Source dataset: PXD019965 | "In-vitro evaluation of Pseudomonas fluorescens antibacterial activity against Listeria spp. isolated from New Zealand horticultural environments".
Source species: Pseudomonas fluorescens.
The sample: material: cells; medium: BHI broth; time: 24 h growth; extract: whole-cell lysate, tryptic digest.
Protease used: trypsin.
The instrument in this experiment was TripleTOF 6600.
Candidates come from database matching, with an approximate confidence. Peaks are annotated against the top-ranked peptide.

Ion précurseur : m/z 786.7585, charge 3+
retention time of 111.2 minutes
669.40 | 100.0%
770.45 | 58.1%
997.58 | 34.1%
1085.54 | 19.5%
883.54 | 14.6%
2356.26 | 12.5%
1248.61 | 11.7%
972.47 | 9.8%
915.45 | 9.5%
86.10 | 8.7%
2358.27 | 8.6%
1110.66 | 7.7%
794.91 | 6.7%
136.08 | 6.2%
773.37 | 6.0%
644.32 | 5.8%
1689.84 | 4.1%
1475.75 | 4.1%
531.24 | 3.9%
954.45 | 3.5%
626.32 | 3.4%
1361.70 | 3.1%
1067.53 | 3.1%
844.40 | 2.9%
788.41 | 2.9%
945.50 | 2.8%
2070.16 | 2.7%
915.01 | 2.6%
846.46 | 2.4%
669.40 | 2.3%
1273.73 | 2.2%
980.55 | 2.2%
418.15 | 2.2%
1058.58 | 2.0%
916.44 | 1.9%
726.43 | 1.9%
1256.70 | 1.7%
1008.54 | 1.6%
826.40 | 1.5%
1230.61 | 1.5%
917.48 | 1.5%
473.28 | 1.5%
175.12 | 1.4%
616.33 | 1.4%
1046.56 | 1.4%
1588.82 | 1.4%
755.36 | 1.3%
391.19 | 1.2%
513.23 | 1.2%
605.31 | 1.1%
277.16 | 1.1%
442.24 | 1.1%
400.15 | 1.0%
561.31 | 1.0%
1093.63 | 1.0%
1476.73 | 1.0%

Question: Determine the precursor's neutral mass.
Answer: Taking the proton mass 1.00728 off the m/z and then multiplying by 3 gives 2357.254 Da.

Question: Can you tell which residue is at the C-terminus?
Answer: Arginine [R].

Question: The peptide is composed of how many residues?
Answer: 23 residues.

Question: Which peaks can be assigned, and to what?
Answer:
175.12: y1
473.28: y4
669.40: y6
770.45: y7
883.54: y8
997.58: y9
1110.66: y10
1273.73: y11
418.15: b5
531.24: b6
644.32: b7
773.37: b8
844.40: b9
915.45: b10
972.47: b11
1085.54: b12
1248.61: b13
1361.70: b14
1475.75: b15
1588.82: b16
1689.84: b17
980.55: y9-NH3
1093.63: y10-NH3
1256.70: y11-NH3
400.15: b5-H2O
513.23: b6-H2O
626.32: b7-H2O
755.36: b8-H2O
826.40: b9-H2O
954.45: b11-H2O
1067.53: b12-H2O
1230.61: b13-H2O
2358.27: prec
277.16: internal-IY
391.19: internal-YLN
86.10: imm. L/I
136.08: imm. Y

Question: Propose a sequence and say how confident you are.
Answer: SGSADLLEAAGIYLNLTPVQVAR
Chance of being right: 0.99

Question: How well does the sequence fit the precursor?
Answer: The mass error is -2.3 ppm, as the calculated m/z is 786.7603.

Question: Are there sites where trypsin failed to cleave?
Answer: Zero missed sites.